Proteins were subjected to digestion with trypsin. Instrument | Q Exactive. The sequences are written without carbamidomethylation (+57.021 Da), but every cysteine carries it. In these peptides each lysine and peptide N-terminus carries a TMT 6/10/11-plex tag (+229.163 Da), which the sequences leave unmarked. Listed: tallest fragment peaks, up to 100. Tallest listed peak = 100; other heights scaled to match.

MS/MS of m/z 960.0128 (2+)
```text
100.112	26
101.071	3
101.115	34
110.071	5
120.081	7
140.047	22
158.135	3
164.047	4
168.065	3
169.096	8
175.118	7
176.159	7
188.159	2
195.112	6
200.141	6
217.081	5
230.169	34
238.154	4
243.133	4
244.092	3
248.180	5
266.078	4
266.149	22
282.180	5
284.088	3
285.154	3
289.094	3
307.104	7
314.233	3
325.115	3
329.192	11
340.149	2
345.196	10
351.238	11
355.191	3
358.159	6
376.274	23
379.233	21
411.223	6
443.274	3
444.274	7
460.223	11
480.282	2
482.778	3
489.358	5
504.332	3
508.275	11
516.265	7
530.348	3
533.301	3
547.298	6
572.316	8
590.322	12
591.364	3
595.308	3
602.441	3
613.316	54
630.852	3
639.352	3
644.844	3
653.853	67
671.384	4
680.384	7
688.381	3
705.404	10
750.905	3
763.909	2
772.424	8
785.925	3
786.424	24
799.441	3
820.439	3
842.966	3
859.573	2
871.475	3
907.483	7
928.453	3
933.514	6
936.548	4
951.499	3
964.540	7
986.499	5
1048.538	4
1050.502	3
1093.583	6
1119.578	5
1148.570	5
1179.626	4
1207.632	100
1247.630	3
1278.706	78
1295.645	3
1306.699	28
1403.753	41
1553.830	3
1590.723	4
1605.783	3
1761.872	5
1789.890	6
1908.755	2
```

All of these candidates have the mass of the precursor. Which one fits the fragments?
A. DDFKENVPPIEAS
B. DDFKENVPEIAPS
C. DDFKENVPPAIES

It's C: DDFKENVPPAIES. Ion matches (b and y): 12 for A, 11 for B and 14 for C.

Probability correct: 0.99
Marked peaks: 120.081 [imm(F)], 217.081 [y2-H2O], 230.169 [cleaved tag], 266.149 [int. PPA], 282.180 [int. PAI], 345.196 [b1], 379.233 [int. PPAI], 411.223 [int. PAIE], 460.223 [b2], 508.275 [int. PPAIE], 516.265 [y5], 595.308 [y6-H2O], 613.316 [y6], 644.844 [b7-H2O++], 653.853 [b7++], 750.905 [b9++], 786.424 [b10++], 842.966 [b11++], 907.483 [b12++], 936.548 [a4], 951.499 [precursor-NH3++], 964.540 [b4], 1093.583 [b5], 1207.632 [b6], 1278.706 [a7], 1306.699 [b7], 1403.753 [b8], 1553.830 [b10-H2O]